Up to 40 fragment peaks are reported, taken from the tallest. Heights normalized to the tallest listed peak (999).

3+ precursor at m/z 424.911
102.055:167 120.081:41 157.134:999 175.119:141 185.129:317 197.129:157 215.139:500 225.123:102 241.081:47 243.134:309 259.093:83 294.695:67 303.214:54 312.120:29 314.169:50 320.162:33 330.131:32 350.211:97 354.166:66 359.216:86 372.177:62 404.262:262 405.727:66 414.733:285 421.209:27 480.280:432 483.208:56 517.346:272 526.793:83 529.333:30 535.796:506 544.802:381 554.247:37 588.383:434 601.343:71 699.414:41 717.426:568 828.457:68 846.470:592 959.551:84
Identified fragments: 175.119 [y1+ +R] | 303.214 [y2+ +K] | 404.262 [y3+ +T] | 517.346 [y4+ +L] | 588.383 [y5+ +A] | 294.695 [y5++] | 717.426 [y6+ +E] | 359.216 [y6++] | 846.470 [y7+ +E] | 959.551 [y8+ +L] | 480.280 [y8++] | 544.802 [y9++ +E] | 601.343 [y10++ +L] | 185.129 [b2+ +AL] | 314.169 [b3+ +E] | 699.414 [y6-H2O+] | 350.211 [y6-H2O++] | 828.457 [y7-H2O+] | 414.733 [y7-H2O++] | 535.796 [y9-H2O++] | 157.134 [a2+] | 197.129 [internal-LT-H2O] | 215.139 [internal-LT] | 225.123 [internal-LE-H2O] | 241.081 [internal-EE-H2O] | 243.134 [internal-LE] | 259.093 [internal-EE] | 312.120 [internal-EEA-H2O] | 330.131 [internal-EEA] | 354.166 [internal-ELE-H2O] | 372.177 [internal-ELE] | 102.055 [imm(E)]
Peptide: ALELEEALTKR
Confidence: 99%
Also possible: none
Modifications: none; Chemical formula: C55H97N15O19; Intensity explained: 95%; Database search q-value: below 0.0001; Source protein: Glutamine--scyllo-inositol transaminase (Celly_3038, F0RDB3); Position in protein: 39-49; Species: Cellulophaga lytica; Precursor neutral mass: 1271.711 Da; Stretches of unproven order: none

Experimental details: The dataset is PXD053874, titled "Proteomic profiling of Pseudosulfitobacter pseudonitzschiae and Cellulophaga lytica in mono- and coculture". Species listed for the study: Cellulophaga lytica and Pseudosulfitobacter pseudonitzschiae. Cells harvested from RMAR agar plates, lysed in SDS/DTT buffer by sonication, digested using protein aggregation capture on microparticles; nano-LC (nLC1000) Orbitrap Exploris 480 data-dependent MS/MS, label-free quantification with MaxQuant. The sample: material: cells from agar colonies; medium: RMAR agar (1.2% agar). Proteolysis was carried out with trypsin. Fragment spectra were generated by HCD and measured on Orbitrap Exploris 480.